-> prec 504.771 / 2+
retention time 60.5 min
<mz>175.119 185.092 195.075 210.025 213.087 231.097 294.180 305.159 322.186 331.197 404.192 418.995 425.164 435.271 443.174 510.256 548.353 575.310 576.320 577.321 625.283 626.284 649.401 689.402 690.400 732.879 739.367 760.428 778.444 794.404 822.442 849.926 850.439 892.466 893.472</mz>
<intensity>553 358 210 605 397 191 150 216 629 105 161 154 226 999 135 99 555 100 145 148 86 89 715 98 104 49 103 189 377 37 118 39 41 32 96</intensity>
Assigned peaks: y1 = 175.119 | y2 = 322.186 | y3 = 435.271 | y4 = 548.353 | y5 = 649.401 | y6 = 778.444 | b2 = 231.097 | y2-NH3 = 305.159 | y6-H2O = 760.428 | b2-H2O = 213.087 | b4-H2O = 443.174
First choice: ETETIIFR [0.99]
Modified residues: none | Theoretical neutral mass: 1007.5288 Da | Intensity explained: 60% | Bonds covered: 6 of 7 | Taxon: Salmo salar | Order not shown by the fragments: E1-T2

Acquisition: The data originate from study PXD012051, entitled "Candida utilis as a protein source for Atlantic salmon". Taxon: Salmo salar. Experimental condition: material: blood plasma. Digested with trypsin. Run on Q Exactive.